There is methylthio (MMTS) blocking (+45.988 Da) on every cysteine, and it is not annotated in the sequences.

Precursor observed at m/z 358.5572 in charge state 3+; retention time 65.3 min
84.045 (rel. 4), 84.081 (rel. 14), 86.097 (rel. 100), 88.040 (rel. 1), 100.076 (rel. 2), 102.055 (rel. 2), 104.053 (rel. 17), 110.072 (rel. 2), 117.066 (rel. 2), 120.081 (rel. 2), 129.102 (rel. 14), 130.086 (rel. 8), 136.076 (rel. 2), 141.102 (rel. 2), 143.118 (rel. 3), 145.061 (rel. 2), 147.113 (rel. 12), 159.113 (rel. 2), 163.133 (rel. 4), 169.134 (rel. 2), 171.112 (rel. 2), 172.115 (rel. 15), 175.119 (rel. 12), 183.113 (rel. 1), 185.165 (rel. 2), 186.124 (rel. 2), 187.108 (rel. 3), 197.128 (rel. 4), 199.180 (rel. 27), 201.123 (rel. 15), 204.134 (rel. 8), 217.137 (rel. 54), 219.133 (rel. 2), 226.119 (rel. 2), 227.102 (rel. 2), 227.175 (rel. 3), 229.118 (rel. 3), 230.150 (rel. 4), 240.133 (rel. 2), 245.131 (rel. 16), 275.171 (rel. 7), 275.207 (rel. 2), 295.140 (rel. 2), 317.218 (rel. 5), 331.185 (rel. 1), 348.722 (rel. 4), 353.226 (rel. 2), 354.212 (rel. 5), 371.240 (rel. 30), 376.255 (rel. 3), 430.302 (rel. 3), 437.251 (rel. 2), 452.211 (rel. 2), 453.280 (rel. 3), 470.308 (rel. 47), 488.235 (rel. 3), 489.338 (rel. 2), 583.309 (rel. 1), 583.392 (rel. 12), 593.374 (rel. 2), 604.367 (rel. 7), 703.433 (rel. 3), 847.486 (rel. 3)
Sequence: ILGSVDITKK
Estimated confidence: 0.99
Molecular formula: C48H88N12O15; Monoisotopic mass: 1072.6492 Da; Mass error: +0.5 ppm; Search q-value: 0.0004
Fragment matches:
84.081 → K-NH3 immonium
86.097 → L/I immonium
88.040 → D immonium
129.102 → y_1-H2O
130.086 → y_1-NH3
147.113 → y_1
199.180 → a_2
227.175 → b_2
275.207 → y_2
376.255 → y_3
489.338 → y_4
604.367 → y_5
703.433 → y_6
847.486 → y_8

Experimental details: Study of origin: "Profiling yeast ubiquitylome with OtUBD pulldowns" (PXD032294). Organism: Saccharomyces cerevisiae. The sample: material: whole cell lysate, affinity pulldown eluate; medium: YPD; time: mid-exponential phase. Digestion enzyme: trypsin. MS/MS acquired on Q Exactive.